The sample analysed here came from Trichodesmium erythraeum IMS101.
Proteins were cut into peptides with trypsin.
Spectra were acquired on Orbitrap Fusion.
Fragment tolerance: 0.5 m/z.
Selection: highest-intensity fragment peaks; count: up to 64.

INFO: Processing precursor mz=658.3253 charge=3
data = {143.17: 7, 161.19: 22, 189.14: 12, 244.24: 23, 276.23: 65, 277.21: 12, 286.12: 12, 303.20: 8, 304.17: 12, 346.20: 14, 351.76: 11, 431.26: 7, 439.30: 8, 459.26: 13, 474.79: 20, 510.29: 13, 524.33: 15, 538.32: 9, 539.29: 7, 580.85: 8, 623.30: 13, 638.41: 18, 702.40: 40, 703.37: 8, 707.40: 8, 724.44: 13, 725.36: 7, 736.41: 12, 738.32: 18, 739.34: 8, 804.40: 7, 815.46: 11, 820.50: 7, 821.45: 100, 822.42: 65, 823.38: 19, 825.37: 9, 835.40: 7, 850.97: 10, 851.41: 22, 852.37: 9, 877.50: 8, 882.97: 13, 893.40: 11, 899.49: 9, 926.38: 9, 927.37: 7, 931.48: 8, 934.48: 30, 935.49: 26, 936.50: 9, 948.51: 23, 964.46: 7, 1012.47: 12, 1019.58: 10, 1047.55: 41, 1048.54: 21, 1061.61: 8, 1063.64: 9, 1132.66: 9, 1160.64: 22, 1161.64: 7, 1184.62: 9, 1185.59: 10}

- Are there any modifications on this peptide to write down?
  No modifications to list.

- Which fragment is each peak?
  y2 276.23, y4 538.32, y6 724.44, y7 821.45, y8 934.48, y9 1047.55, y9²⁺ 524.33, y10 1184.62, y14²⁺ 835.40, y15²⁺ 893.40, b2 189.14, b3 304.17, b8 926.38, y6-NH3 707.40, y7-NH3 804.40, b3-H2O 286.12, a2 161.19, y6 iso1 725.36, y7 iso1 822.42, b8 iso1 927.37, y9 iso1 1048.54

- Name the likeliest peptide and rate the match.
  - TSDLDQEHIIPSVFDTR, probability 99%

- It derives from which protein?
  Malate dehydrogenase (Oxaloacetate decarboxylating) (Tery_3983, Q10XL6), residues 426 to 442.

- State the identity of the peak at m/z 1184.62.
  m/z 1184.62, ion y10, the last 10 residues (HIIPSVFDTR), charge 1+.

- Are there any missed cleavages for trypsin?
  There are none.

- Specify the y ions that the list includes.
  y2, y4, y6, y7, y8, y9, y10, y14 and y15.